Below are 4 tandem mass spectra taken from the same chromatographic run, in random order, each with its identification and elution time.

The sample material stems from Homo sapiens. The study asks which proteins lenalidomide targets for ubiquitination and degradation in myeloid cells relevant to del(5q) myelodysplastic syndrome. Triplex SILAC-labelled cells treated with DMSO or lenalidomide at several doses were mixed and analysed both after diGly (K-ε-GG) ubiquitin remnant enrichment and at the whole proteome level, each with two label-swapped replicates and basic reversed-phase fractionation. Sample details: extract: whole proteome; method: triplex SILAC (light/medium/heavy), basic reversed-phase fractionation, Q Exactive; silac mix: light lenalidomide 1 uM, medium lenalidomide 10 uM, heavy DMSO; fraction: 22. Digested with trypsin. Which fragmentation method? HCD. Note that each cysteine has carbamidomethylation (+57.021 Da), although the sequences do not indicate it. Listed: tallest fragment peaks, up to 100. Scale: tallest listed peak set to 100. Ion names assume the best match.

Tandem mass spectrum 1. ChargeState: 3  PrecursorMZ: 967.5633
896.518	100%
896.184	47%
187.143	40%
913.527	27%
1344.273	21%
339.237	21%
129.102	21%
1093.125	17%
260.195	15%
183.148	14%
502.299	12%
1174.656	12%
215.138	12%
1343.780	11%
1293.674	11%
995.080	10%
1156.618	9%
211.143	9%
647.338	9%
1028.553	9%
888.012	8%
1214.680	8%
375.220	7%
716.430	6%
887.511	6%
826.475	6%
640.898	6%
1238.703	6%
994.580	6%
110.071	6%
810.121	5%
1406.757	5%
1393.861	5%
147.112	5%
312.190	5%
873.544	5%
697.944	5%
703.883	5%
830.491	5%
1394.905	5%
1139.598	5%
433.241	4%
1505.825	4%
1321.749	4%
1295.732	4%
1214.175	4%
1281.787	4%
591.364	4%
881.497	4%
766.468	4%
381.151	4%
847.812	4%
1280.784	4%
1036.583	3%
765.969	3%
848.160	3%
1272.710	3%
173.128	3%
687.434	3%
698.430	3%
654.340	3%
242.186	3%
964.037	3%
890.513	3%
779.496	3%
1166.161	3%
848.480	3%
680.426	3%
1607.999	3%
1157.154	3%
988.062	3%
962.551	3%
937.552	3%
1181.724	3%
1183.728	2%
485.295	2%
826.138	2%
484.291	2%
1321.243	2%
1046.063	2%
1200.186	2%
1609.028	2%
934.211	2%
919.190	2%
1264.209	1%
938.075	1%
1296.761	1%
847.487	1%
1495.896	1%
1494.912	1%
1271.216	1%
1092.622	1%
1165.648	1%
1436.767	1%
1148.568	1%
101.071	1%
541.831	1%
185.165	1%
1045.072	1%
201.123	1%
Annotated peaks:
147.11  y1 +K
260.20  y2 +I
375.22  y3 +D
687.43  y6 +ALK
913.53  y8 +PE
1028.55  y9 +D
1156.62  y10 +Q
1293.67  y11 +H
647.34  y11^2
1406.76  y12 +I
703.88  y12^2
1505.83  y13 +V
988.06  y17^2
1093.13  y19^2 +PL
1174.66  y20^2 +Y
1238.70  y21^2 +K
1343.78  y23^2 +PI
896.18  y23^3
215.14  b2 +TI
312.19  b3 +P
716.43  b6 +IKY
698.43  b12^2
1494.91  b13 +V
1608.00  b14 +I
994.58  b17^2 +HQD
1321.24  b23^2
129.10  y1-H2O
242.19  y2-H2O
1139.60  y10-NH3
1165.65  y20-H2O^2
1166.16  y20-NH3^2
187.14  a2
183.15  int. IP-CO
211.14  int. IP
339.24  int. PIK
381.15  int. HQD
502.30  int. PIKY
654.34  int. PEALKD
680.43  int. PLKEIV
101.07  Imm-Q
110.07  Imm-H
896.52  y23^3 13C
995.08  b17^2 13C
1321.75  b23^2 13C
1344.27  y23^2 13C
First choice: TIPIKYPLKEIVVIHQDPEALKDIK, 99%
Eluted at 67.9 min

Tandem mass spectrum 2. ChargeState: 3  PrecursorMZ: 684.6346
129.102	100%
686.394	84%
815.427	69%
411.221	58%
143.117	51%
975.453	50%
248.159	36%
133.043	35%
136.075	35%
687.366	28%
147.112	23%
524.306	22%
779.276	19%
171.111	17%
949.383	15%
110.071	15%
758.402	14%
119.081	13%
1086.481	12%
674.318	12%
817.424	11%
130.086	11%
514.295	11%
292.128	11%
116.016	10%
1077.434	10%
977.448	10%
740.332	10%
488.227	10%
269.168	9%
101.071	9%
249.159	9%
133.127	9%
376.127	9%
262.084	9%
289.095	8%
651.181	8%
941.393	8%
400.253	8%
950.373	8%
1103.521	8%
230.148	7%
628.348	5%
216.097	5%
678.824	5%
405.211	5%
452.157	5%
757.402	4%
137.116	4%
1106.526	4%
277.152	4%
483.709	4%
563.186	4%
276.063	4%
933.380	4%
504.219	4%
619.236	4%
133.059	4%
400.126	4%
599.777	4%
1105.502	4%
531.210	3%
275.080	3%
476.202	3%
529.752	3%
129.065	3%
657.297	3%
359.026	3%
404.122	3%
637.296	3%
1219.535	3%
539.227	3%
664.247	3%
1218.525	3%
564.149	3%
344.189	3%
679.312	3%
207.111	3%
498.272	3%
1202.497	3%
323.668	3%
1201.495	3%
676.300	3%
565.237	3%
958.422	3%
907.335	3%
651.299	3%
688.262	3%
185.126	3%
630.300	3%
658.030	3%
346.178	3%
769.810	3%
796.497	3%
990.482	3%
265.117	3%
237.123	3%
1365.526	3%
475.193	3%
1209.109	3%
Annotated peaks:
147.11  y1 +K
248.16  y2 +T
411.22  y3 +Y
524.31  y4 +I
687.37  y5 +Y
344.19  y5^2
758.40  y6 +A
815.43  y7 +G
975.45  y8 +C
488.23  y8^2
1103.52  y9 +Q
1218.53  y10 +D
769.81  y12^2 +CC
941.39  y15^2 +KTN
171.11  b2 +GL
400.25  b4 +KT
514.30  b5 +N
674.32  b6 +C
949.38  b8 +CD
475.19  b8^2
1077.43  b9 +Q
539.23  b9^2
619.24  b10^2 +C
1365.53  b12 +GA
129.10  y1-H2O
130.09  y1-NH3
230.15  y2-H2O
958.42  y8-NH3
1086.48  y9-NH3
1201.50  y10-NH3
657.30  b6-NH3
143.12  a2
129.07  int. GA
216.10  int. TN
237.12  int. YT-CO
249.16  int. YI-CO
265.12  int. YT
275.08  int. NC
276.06  int. CD
277.15  int. YI
289.10  int. QC
292.13  int. GAY
376.13  int. TNC
404.12  int. CDQ
405.21  int. GAYI
452.16  int. CGAY
504.22  int. KTNC
564.15  int. CCDQ
101.07  Imm-Q
133.04  Imm-C(cam)
136.08  Imm-Y
1202.50  y10-NH3 13C
1219.54  y10 13C
First choice: GLKTNCCDQCGAYIYTK, 99%
Eluted at 34.5 min

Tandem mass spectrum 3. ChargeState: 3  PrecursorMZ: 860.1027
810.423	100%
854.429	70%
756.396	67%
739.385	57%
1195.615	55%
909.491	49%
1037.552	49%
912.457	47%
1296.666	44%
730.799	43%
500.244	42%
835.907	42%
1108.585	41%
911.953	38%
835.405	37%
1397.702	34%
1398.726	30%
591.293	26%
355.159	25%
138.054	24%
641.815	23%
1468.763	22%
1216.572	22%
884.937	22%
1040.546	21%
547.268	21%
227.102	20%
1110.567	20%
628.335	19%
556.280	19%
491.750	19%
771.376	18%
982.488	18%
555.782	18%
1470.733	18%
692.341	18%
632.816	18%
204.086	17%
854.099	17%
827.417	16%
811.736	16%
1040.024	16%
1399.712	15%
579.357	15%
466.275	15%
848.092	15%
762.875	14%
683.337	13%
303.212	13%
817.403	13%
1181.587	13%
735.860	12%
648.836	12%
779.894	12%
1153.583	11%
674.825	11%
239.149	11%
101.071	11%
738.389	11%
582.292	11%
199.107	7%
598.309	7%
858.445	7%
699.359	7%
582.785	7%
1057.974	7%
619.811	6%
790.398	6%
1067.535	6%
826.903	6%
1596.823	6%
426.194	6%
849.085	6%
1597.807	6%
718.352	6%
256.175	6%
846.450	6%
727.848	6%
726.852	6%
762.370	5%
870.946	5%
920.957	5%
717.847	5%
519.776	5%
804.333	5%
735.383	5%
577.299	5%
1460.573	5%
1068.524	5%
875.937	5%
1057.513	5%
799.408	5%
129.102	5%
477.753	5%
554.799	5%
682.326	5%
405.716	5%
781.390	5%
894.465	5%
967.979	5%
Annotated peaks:
303.21  y2 +RK
466.28  y3 +Y
579.36  y4 +L
739.39  y5 +C
810.42  y6 +A
405.72  y6^2
909.49  y7 +V
1037.55  y8 +Q
1108.59  y9 +A
554.80  y9^2
1195.62  y10 +S
598.31  y10^2
1296.67  y11 +T
648.84  y11^2
1397.70  y12 +T
699.36  y12^2
1468.76  y13 +A
1596.82  y14 +Q
911.95  y16^2 +PE
1040.02  y18^2 +KQ
256.18  b2 +VR
500.24  b4 +ED
628.34  b5 +K
756.40  b6 +Q
982.49  b8 +PE
491.75  b8^2
555.78  b9^2 +Q
1181.59  b10 +A
591.29  b10^2
641.82  b11^2 +T
692.34  b12^2 +T
735.86  b13^2 +S
771.38  b14^2 +A
835.41  b15^2 +Q
884.94  b16^2 +V
129.10  y1-H2O
790.40  y14-NH3^2
239.15  b2-NH3
738.39  b6-H2O
547.27  b9-NH3^2
582.29  b10-H2O^2
582.79  b10-NH3^2
632.82  b11-H2O^2
683.34  b12-H2O^2
726.85  b13-H2O^2
762.37  b14-H2O^2
826.90  b15-NH3^2
875.94  b16-H2O^2
1153.58  a10
854.10  prec-H2O^3
854.43  prec-NH3^3
199.11  int. PE-CO
227.10  int. PE
355.16  int. QPE
426.19  int. PEQA
101.07  Imm-Q
556.28  b9^2 13C
835.91  b15^2 13C
912.46  y16^2 13C
First choice: VREDKQPEQATTSAQVACLYRK, 99%
Eluted at 33.4 min

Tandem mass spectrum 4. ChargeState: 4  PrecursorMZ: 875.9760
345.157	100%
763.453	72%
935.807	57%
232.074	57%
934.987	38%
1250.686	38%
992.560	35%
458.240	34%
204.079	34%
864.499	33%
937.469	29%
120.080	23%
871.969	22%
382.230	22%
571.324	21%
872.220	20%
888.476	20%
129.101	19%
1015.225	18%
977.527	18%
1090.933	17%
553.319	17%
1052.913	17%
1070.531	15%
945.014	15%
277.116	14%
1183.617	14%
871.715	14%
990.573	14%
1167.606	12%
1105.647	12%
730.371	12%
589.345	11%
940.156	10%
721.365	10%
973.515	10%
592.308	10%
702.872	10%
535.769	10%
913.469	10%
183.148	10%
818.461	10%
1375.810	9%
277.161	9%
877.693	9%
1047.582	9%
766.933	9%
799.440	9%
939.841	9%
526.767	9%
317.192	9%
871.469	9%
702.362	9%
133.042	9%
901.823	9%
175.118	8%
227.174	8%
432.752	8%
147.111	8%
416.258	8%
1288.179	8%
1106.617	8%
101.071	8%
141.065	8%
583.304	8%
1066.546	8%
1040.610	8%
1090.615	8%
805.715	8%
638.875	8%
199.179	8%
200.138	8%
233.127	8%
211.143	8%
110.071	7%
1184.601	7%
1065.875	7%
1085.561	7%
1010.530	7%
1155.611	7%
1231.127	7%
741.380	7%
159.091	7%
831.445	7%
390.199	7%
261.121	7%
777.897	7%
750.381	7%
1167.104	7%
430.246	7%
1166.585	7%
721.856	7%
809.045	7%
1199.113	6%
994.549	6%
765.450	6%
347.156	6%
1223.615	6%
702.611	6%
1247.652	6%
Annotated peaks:
175.12  y1 +R
317.19  y3 +AA
416.26  y4 +V
553.32  y5 +H
277.16  y5^2
763.45  y7 +PL
382.23  y7^2
864.50  y8 +T
432.75  y8^2
992.56  y9 +Q
1105.65  y10 +L
766.93  y14^2
831.45  y15^2 +E
888.48  y16^2 +N
945.01  y17^2 +I
1167.10  y21^2
1231.13  y22^2 +Q
939.84  y25^3 +DKI
977.53  y26^3 +L
1015.23  y27^3 +I
1052.91  y28^3 +L
1090.62  y29^3 +L
232.07  b2 +CA
345.16  b3 +L
458.24  b4 +L
571.32  b5 +I
799.44  b7 +LD
1040.61  b9 +KI
750.38  b13^2
913.47  b24^3
741.38  b13-H2O^2
133.04  a1
204.08  a2
430.25  a4
871.47  prec-H2O^4
871.72  prec-NH3^4
183.15  int. PL-CO
199.18  int. LL-CO
211.14  int. PL
227.17  int. LL
589.35  int. PLHVAA
101.07  Imm-Q
110.07  Imm-H
871.97  prec-NH3^4 13C
872.22  prec-NH3^4 13C2
1167.61  y21^2 13C
First choice: CALLILDKIQDESLINEKNNALQTPLHVAAR, 99%
Eluted at 81.8 min